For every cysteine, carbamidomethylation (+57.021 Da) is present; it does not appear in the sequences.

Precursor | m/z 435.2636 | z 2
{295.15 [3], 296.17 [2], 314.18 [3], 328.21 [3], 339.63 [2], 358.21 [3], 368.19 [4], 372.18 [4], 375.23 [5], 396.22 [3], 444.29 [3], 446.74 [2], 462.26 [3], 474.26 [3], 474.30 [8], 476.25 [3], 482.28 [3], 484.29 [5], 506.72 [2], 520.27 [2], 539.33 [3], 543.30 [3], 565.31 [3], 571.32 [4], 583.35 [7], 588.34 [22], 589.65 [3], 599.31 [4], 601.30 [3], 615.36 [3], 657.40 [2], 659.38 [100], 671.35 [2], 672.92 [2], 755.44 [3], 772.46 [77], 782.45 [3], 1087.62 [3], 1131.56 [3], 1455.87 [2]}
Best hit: PLANVTVR, probability 0.99
Modified residues: none
Theoretical neutral mass: 868.5131 Da
Share of listed intensity explained: 70%
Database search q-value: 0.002
Protein: Cytoskeleton-associated protein 2 (Ckap2, Q3V1H1)
Organism: Mus musculus
Neutral mass: 868.513 Da
Marked peaks:
y3 375.23
y4 474.30
y5 588.34
y6 659.38
y7 772.46
b4 396.22
y5-NH3 571.32
y7-NH3 755.44

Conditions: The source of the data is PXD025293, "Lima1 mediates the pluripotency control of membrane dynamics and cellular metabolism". Organism: Mus musculus. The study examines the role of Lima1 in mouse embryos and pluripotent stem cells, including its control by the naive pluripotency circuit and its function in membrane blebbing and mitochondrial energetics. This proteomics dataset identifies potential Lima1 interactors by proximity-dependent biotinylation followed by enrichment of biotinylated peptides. Sample details: treatment: proximity-dependent biotinylation of Lima1 interactors; extract: anti-biotin antibody enrichment of biotinylated peptides. The proteins underwent trypsin digestion. Spectrometer: timsTOF Pro. Where isotope peaks gave a fragment's charge, it was converted to its singly charged m/z.